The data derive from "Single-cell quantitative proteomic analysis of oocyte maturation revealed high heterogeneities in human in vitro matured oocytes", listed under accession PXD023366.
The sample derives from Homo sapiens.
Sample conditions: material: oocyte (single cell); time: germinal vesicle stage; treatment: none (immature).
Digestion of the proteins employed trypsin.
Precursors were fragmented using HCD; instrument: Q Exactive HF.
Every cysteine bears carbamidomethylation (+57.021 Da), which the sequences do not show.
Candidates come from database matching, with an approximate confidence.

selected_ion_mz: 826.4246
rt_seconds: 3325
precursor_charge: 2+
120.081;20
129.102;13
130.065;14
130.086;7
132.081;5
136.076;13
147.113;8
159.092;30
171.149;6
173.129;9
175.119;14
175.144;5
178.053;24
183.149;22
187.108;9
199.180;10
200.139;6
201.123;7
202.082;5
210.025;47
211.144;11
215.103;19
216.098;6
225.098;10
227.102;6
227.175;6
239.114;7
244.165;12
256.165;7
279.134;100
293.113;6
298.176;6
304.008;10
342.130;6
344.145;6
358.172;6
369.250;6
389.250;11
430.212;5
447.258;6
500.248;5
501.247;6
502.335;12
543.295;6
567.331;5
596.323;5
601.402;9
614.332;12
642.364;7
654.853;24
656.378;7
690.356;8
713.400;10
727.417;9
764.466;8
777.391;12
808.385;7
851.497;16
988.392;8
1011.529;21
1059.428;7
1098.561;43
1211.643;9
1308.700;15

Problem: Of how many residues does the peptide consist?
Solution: Length: 14 residues.

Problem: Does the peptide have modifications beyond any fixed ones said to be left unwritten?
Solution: No.

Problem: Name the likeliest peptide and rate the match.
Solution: {"VDEPLSCSYVLTIR": "firm, 99%"}

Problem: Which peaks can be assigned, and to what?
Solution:
* 136.076 = immonium Y
* 175.119 = y1+
* 187.108 = a2+
* 215.103 = b2+
* 298.176 = internal PLS
* 342.130 = internal DEP
* 344.145 = b3+
* 389.250 = y3+
* 502.335 = y4+
* 601.402 = y5+
* 654.853 = y11++
* 764.466 = y6+
* 851.497 = y7+
* 1011.529 = y8+
* 1098.561 = y9+
* 1211.643 = y10+
* 1308.700 = y11+